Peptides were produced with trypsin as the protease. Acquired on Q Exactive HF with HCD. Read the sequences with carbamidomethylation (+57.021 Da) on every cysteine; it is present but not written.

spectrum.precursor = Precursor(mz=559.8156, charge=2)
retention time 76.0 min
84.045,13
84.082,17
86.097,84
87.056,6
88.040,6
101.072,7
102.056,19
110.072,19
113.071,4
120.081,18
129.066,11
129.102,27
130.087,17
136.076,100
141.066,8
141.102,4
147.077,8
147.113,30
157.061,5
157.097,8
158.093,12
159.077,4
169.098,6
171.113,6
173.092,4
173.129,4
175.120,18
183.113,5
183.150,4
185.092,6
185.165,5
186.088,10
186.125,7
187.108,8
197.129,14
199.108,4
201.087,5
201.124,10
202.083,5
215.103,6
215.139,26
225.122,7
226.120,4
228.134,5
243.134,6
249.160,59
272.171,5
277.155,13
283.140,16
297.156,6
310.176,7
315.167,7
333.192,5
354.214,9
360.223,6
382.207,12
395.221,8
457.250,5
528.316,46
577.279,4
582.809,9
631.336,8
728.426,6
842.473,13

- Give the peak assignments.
  y1+ 147.113, y3+ 360.223, y5+ 528.316, y7+ 728.426, y8+ 842.473, b2+ 277.155, y1-H2O+ 129.102, y1-NH3+ 130.087, a2+ 249.160, internal-PA-CO 141.102, internal-AN-CO 158.093, internal-PA 169.098, internal-SL-CO 173.129, internal-SL-H2O 183.113, internal-AN 186.088, internal-SL 201.124, internal-NS 202.083, internal-LN 228.134, internal-PAN 283.140, internal-LNS-H2O 297.156, internal-LNS 315.167, internal-PANV 382.207, immonium K-NH3 84.082, immonium L/I 86.097, immonium N 87.056, immonium Y 136.076

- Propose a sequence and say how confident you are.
  #1 YLNSLPANVK, probability 99%

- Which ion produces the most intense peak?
  The ion immonium Y accounts for m/z 136.076: the immonium ion of tyrosine.